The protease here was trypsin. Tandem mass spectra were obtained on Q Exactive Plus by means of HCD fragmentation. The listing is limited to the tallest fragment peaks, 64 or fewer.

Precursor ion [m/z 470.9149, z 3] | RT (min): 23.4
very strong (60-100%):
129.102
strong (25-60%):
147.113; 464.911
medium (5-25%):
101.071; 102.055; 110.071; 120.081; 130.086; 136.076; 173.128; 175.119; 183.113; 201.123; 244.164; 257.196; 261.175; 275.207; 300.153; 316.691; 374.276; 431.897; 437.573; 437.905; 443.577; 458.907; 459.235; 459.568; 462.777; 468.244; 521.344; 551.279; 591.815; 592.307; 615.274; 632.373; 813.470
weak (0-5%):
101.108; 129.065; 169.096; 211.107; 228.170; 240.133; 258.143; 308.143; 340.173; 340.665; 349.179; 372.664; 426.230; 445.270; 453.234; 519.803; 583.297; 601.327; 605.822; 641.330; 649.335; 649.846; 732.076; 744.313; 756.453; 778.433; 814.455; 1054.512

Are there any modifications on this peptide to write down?
Affirmative: oxidation on M5.

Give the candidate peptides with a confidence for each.
EVKEM(ox)EQFVKK (very strong)

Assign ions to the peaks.
imm Q (101.071), imm K (101.108), a1 (102.055), imm F (120.081), y1-H2O (129.102), y1-NH3 (130.086), y1 (147.113), a2 (201.123), b2-H2O (211.107), int VK (228.170), int KE-H2O (240.133), y2-H2O (257.196), int KE (258.143), y4++ (261.175), y2 (275.207), b5-H2O++ (308.143), y5-NH3++ (316.691), b6-H2O++ (372.664), y3 (374.276), p-H2O+++ (464.911), b4-H2O (468.244), y4 (521.344), y9-NH3++ (583.297), y9++ (591.815), b5-H2O (615.274), y5-NH3 (632.373), b6-H2O (744.313), y6 (778.433), y8 (1054.512)